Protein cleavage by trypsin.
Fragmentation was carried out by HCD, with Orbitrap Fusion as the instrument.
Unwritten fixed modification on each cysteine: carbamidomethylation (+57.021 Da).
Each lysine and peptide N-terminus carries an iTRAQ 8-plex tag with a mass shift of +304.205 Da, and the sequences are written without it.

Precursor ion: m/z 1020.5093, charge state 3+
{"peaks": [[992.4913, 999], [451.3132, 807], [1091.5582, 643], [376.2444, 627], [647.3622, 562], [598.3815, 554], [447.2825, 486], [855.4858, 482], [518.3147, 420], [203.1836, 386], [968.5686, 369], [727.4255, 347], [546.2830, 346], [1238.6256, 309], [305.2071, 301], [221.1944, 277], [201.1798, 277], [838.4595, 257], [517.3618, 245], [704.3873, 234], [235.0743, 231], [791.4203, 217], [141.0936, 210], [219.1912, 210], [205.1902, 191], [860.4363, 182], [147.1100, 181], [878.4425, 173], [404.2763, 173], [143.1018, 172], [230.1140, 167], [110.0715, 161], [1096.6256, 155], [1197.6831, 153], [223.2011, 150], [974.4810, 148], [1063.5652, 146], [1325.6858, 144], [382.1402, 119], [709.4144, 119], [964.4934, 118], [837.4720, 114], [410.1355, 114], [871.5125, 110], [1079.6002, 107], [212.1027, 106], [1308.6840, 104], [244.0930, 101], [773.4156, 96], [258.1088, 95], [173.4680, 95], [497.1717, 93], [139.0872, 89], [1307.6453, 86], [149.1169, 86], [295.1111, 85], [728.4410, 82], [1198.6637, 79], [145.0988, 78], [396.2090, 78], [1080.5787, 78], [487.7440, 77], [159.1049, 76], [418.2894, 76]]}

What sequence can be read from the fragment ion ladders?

The precursor m/z of 1020.5093 at charge 3+ translates to a neutral mass of 3058.506 Da.

y series from the C-terminal end, starting value H2O + H+ (19.018):
y1 451.3132: +432.2954 = K(+304.21)
y2 598.3815: +147.0683 = F
y3 727.4255: +129.0440 = E
y4 855.4858: +128.0603 = Q
y5 968.5686: +113.0828 = L/I
y6 1096.6256: +128.0570 = Q
y7 1197.6831: +101.0575 = T
What remains between the final y ion and the whole peptide (MH+)? 1861.83 = an unassigned stretch

b ladder (N-terminus first), start = proton (1.007):
b1 376.2444: +375.2371 = A with the terminal +304.21
b2 447.2825: +71.0381 = A
b3 518.3147: +71.0322 = A
b4 647.3622: +129.0475 = E
b5 704.3873: +57.0251 = G
b6 791.4203: +87.0330 = S
b7 878.4425: +87.0222 = S
b8 992.4913: +114.0488 = N
b9 1091.5582: +99.0669 = V
b10 1238.6256: +147.0674 = F

The complement of y 1197.6831 lies 624.21 from b 1238.6256: an unassigned stretch

Result: AAAEGSSNVF[624.21 Da]TQLQEFK, incomplete where a mass is shown. L stands for leucine or isoleucine, which have the same mass.

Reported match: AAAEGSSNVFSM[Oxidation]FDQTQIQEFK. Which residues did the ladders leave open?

624.21 Da is SM[Oxidation]FDQ, whose residues add up to 624.221.
Its calculated mass is 3058.517 Da, and the precursor gives 3058.506.

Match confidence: 99%
Peak assignments:
- y1 +K, 451.3132
- y2 +F, 598.3815
- y3 +E, 727.4255
- y4 +Q, 855.4858
- y5 +I, 968.5686
- y6 +Q, 1096.6256
- y7 +T, 1197.6831
- b1 +A, 376.2444
- b2 +A, 447.2825
- b3 +A, 518.3147
- b4 +E, 647.3622
- b5 +G, 704.3873
- b6 +S, 791.4203
- b7 +S, 878.4425
- b8 +N, 992.4913
- b9 +V, 1091.5582
- b10 +F, 1238.6256
- b11 +S, 1325.6858
- y3-H2O, 709.4144
- y4-H2O, 837.4720
- y4-NH3, 838.4595
- y6-NH3, 1079.6002
- y8-NH3, 1308.6840
- b6-H2O, 773.4156
- b7-H2O, 860.4363
- b8-H2O, 974.4810
- b11-H2O, 1307.6453
- a8, 964.4934
- a9, 1063.5652
- internal-QT-H2O, 212.1027
- internal-QT, 230.1140
- internal-SM[Oxidation], 235.0743
- internal-DQ, 244.0930
- internal-QE, 258.1088
- internal-M[Oxidation]F, 295.1111
- internal-FSM[Oxidation], 382.1402
- internal-M[Oxidation]FD, 410.1355